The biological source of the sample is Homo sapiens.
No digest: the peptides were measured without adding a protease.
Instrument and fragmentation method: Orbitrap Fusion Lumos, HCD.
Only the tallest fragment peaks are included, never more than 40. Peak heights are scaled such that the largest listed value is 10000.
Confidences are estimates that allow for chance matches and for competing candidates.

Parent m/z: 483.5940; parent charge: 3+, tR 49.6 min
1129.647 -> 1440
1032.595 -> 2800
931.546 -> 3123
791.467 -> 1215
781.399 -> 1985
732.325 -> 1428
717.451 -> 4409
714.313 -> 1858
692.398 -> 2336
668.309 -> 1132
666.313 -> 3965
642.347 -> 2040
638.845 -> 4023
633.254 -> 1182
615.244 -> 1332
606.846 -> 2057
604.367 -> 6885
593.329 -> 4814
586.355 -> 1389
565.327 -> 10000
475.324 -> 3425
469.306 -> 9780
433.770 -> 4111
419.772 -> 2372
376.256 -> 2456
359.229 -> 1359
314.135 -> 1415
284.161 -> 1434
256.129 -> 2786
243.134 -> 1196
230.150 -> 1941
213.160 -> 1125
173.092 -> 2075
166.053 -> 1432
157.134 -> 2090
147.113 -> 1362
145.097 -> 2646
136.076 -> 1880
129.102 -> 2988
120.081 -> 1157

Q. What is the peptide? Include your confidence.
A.
1. ATM(+15.99)PTDVLEVTKK (0.99)

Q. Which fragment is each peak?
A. y1-H2O 129.102, a2 145.097, y1 147.113, b2 173.092, internal VL 213.160, internal TK 230.150, internal LE 243.134, b3-CH4SO 256.129, internal PTD 314.135, y6++ 359.229, y3 376.256, y4 475.324, y10++ 565.327, y5-H2O 586.355, y5 604.367, y11-CH4SO++ 606.846, b6-H2O 615.244, b6 633.254, y11++ 638.845, b7-H2O 714.313, y6 717.451, b7 732.325, y8 931.546, y9 1032.595, y10 1129.647

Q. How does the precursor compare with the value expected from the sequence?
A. Since the calculated m/z is 483.5937, the error works out to +0.6 ppm.

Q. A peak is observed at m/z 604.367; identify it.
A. Identity of m/z 604.367: y5 - the last 5 residues (EVTKK), charge 1+.

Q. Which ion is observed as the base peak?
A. What appears at m/z 565.327 is y10++, namely the last 10 residues (PTDVLEVTKK), charge 2+.

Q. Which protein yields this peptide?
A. Eukaryotic initiation factor 4A-II (EIF4A2, Q14240), residues 215 to 227.